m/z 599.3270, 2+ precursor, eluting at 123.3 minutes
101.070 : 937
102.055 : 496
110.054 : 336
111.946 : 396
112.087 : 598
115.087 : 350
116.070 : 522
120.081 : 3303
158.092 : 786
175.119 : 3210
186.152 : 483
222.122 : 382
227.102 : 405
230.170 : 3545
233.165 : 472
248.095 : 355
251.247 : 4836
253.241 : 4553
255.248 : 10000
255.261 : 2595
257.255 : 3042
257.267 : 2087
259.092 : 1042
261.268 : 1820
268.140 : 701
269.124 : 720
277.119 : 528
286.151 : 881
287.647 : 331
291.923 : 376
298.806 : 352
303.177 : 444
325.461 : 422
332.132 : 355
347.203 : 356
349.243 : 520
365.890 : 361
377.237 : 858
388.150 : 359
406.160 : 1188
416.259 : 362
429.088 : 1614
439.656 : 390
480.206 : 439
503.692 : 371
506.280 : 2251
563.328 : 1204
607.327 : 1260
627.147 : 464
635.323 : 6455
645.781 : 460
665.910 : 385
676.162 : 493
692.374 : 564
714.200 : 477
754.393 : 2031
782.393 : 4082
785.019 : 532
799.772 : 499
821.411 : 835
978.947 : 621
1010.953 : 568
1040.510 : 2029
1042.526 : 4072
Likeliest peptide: (tmt)-FEEFQLR
Certainty: 0.50
Other possibilities: (tmt)-FEEFLQR 0.45
Observed mass: 1196.639 Da
Annotated peaks (best match): y1 at 175.119, y3 at 416.259, y4 at 563.328, y5 at 692.374, y6 at 821.411, b1 at 377.237, b2 at 506.280, b3 at 635.323, b4 at 782.393, y1-NH3 at 158.092, a1 at 349.243, a3 at 607.327, a4 at 754.393, internal-EEF-H2O at 388.150, internal-EEF at 406.160, Q immonium at 101.070, E immonium at 102.055, R-NH3 immonium at 112.087, F immonium at 120.081, tag ion at 230.170

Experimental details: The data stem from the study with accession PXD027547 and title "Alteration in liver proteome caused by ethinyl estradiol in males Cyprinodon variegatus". Taxon: Cyprinodon variegatus. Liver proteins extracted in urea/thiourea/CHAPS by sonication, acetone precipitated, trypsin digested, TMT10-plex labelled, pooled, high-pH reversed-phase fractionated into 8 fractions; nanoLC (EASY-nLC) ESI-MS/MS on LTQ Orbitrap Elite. The sample: run type: fraction series; material: liver; sex: male; TMT mix: 5 ethinyl estradiol 100 ng/L pools and 5 solvent control (DMSO) pools; time: 7 days exposure. Digestion protease: trypsin. The mass spectrometer was LTQ Orbitrap Elite.